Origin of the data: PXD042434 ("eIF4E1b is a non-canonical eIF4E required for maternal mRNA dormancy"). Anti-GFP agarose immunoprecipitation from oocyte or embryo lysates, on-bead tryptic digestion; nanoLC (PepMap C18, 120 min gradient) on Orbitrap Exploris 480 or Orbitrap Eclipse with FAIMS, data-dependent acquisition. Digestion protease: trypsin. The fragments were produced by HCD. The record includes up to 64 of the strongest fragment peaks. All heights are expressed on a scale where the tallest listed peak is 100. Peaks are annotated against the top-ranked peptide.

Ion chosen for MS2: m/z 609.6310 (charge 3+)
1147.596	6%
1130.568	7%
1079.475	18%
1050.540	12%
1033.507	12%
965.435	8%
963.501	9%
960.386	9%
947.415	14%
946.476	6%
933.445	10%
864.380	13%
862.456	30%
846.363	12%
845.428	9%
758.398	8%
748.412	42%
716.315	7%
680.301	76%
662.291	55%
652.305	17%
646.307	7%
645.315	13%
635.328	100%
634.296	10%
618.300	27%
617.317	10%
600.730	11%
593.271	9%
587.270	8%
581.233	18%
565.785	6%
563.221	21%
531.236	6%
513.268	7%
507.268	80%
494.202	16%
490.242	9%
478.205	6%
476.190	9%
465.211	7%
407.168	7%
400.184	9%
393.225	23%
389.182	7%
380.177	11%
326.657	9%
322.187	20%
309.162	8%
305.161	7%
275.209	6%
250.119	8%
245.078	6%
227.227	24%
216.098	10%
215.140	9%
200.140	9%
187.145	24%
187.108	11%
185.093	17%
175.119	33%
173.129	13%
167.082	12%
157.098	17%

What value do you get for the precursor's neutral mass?
Subtract 1.00728 from the m/z and multiply the result by 3: 1825.871 Da.

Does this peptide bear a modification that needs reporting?
Modifications to report: none.

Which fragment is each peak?
y1 175.119
y2 322.187
y3 393.225
y4 507.268
y5 635.328
y6 748.412
y7 862.456
y8 963.501
y9 1050.540
y10 1147.596
b2 185.093
b5 494.202
b6 581.233
b7 680.301
b8(2+) 389.182
b9 864.380
b10 965.435
b11 1079.475
y2-NH3 305.161
y4-NH3 490.242
y5-NH3 618.300
y7-NH3 845.428
y8-NH3 946.476
y9-NH3 1033.507
y10-NH3 1130.568
y10-NH3(2+) 565.785
b2-H2O 167.082
b5-H2O 476.190
b6-H2O 563.221
b7-H2O 662.291
b8-H2O(2+) 380.177
b11-H2O(2+) 531.236
b13-NH3(2+) 652.305
a2 157.098
internal-SV 187.108
internal-TN 216.098
internal-PSTN 400.184
internal-PGDH 407.168
internal-PSTNL 513.268
internal-PGDHSV 593.271

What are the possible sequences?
{"SPGDHSVPSTNLQNAFR": "almost certain"}

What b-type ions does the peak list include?
b2, b5, b6, b7, b8, b9, b10 and b11.